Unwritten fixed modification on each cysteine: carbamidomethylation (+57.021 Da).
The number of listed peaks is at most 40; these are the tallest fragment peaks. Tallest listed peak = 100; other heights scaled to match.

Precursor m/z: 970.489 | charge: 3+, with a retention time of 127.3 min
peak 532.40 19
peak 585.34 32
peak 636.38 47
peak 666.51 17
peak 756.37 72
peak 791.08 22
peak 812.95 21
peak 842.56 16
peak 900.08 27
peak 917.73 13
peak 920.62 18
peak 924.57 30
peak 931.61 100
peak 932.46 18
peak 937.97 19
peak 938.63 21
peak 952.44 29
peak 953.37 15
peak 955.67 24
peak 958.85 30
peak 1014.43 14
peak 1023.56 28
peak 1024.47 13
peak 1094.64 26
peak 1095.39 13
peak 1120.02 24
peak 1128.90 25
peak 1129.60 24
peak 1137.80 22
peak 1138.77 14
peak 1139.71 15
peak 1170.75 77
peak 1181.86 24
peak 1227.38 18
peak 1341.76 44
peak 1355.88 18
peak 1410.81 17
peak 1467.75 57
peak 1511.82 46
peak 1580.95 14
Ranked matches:
1) QVNDITGNIDFDKLNQYPVVPMNFK 90%
Chemical formula: C131H201N33O40S
Matched intensity: 43%
Backbone bonds with an ion: 10 of 24
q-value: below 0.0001
Protein: YpoC-like domain-containing protein (NWMN_1362, A0A0H3K8K3)
Taxon: Staphylococcus aureus
Neutral mass: 2908.445 Da
Order not fixed by the main ion series: Q1-V2, N3-D4, G7-N8, F11-Q16, P18-V20, P21-K25
Labelled peaks: y(5)+ (636.38), b(8)+ (842.56), y(15)++ (920.62), y(8)+ (931.61), y(8)+ 13C (932.46), b(9)-NH3+ (938.63), b(9)+ (955.67), y(9)+ (1094.64), y(19)++ (1120.02), b(20)-H2O++ (1128.90), b(20)++ (1137.80), y(20)++ (1170.75), y(21)++ (1227.38), y(23)++ (1341.76)

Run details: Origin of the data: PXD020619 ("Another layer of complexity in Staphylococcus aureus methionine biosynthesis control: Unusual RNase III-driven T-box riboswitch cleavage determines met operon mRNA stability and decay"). Taxonomy: Staphylococcus aureus subsp. aureus str. Newman. Proteins were proteolysed with trypsin. For these spectra the fragmentation method was CID. MS2 resolution: low (0.5 m/z tolerance).